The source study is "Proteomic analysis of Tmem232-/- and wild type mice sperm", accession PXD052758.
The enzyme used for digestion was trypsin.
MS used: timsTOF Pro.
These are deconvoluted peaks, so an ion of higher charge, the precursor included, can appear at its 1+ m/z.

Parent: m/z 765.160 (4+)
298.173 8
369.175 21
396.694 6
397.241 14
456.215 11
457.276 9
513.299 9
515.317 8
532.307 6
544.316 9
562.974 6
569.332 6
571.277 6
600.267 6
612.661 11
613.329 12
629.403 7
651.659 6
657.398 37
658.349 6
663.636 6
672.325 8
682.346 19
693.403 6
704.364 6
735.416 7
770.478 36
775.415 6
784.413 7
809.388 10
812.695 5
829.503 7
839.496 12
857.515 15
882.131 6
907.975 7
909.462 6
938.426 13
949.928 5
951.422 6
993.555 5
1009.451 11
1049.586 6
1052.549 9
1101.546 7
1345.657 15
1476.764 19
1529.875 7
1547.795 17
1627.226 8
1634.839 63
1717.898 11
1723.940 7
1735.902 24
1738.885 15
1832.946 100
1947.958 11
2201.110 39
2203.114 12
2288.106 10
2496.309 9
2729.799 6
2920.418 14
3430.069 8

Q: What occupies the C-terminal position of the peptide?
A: R, that is, arginine.

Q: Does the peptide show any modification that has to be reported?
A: No, none.

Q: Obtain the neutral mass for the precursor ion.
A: The value is 3056.611 Da, the product of (m/z − 1.00728) and 4.

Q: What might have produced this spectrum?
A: SPLVFILSPGVDPTSALLQLAEHTGMAHR [secure, 99%]

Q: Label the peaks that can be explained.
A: 298.173 -> b3+ | 369.175 -> internal-PGVD | 397.241 -> b4+ | 544.316 -> b5+ | 571.277 -> y5+ | 629.403 -> a6+ | 657.398 -> b6+ | 672.325 -> y6+ | 682.346 -> y12++ | 770.478 -> b7+ | 809.388 -> y7+ | 839.496 -> b8-H2O+ | 857.515 -> b8+ | 907.975 -> y17-H2O++ | 938.426 -> y8+ | 1009.451 -> y9+ | 1052.549 -> y20++ | 1345.657 -> y12-H2O+ | 1476.764 -> y13+ | 1547.795 -> y14+ | 1634.839 -> y15+ | 1717.898 -> y16-H2O+ | 1735.902 -> y16+ | 1832.946 -> y17+ | 1947.958 -> y18+ | 2201.110 -> y21+ | 2288.106 -> y22+ | 2496.309 -> y24-H2O+

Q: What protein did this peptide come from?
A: Dynein axonemal heavy chain 2 (Dnah2, P0C6F1), residues 3864 to 3892.

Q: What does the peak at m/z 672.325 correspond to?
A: You are looking at y6+ at m/z 672.325, which corresponds to the last 6 residues (TGMAHR), charge 1+.

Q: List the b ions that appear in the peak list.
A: b3, b4, b5, b6, b7 and b8.